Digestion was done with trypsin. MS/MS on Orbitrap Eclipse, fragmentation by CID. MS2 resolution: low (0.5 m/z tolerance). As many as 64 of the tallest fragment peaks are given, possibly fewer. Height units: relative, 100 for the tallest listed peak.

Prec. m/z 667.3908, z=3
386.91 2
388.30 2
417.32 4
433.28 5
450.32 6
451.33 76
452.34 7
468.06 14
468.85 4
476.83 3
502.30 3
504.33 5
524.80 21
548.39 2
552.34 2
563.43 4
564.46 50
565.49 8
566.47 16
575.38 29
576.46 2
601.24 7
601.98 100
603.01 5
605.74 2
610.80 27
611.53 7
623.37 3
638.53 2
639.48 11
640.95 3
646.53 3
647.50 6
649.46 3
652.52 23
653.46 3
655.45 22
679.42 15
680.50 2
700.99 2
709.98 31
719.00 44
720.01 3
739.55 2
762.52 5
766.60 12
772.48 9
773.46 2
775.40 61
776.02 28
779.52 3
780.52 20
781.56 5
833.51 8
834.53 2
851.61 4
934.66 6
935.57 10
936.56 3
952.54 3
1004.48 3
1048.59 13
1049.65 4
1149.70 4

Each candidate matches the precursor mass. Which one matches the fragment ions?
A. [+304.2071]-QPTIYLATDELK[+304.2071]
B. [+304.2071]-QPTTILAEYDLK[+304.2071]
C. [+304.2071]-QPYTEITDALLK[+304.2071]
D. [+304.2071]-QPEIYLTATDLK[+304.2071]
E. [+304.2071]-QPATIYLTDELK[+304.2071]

Which one? D, [+304.2071]-QPEIYLTATDLK[+304.2071].

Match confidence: 0.99
Ion assignments:
* 451.33 = y(1)
* 564.46 = y(2)
* 679.42 = y(3)
* 780.52 = y(4)
* 851.61 = y(5)
* 952.54 = y(6)
* 476.83 = y(6)++
* 772.48 = b(4)
* 935.57 = b(5)
* 1048.59 = b(6)
* 1149.70 = b(7)
* 575.38 = b(7)++
* 610.80 = b(8)++
* 719.00 = b(10)++
* 775.40 = b(11)++
* 762.52 = y(4)-H2O
* 833.51 = y(5)-H2O
* 566.47 = b(7)-H2O++
* 601.98 = b(8)-H2O++
* 652.52 = b(9)-H2O++
* 709.98 = b(10)-H2O++
* 766.60 = b(11)-H2O++
* 502.30 = a(2)
* 452.34 = y(1) 13C
* 565.49 = y(2) 13C
* 680.50 = y(3) 13C
* 773.46 = b(4) 13C
* 781.56 = y(4) 13C
* 936.56 = b(5) 13C
* 1049.65 = b(6) 13C